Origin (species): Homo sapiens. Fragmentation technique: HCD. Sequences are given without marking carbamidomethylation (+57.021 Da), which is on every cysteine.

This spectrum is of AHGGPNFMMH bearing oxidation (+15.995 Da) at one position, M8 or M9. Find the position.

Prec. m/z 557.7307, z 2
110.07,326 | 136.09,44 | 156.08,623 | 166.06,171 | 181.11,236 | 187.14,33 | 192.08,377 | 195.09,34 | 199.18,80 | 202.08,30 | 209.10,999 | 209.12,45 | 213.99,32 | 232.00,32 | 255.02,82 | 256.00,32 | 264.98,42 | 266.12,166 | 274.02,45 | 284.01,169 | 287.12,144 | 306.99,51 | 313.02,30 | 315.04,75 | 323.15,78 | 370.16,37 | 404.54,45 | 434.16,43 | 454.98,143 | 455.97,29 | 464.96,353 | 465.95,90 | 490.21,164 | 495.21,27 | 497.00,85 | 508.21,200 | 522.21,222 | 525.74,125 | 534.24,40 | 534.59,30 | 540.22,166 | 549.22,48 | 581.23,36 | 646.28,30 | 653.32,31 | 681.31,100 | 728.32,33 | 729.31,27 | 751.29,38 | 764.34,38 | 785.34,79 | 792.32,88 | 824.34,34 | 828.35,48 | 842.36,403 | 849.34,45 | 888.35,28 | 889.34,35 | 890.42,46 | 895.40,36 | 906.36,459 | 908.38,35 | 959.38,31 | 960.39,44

A modification at M8 accounts for y2 at 287.12 and b8 at 828.35, whereas one at M9 does not. So it is M8: AHGGPNFM[Oxidation]MH.

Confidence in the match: confident
Annotation: {"110.07": "immonium H", "156.08": "y1", "181.11": "a2", "195.09": "int(HG)", "209.10": "b2", "266.12": "b3", "287.12": "y2", "323.15": "b4", "370.16": "y3-CH4SO", "434.16": "y3", "490.21": "y9-CH4SO²⁺", "522.21": "y9²⁺", "525.74": "precursor-CH4SO²⁺", "534.24": "b6", "549.22": "precursor-NH3²⁺", "581.23": "y4", "653.32": "a7", "681.31": "b7", "728.32": "y6-CH4SO", "792.32": "y6", "828.35": "b8", "849.34": "y7", "889.34": "y8-NH3", "906.36": "y8", "959.38": "b9"}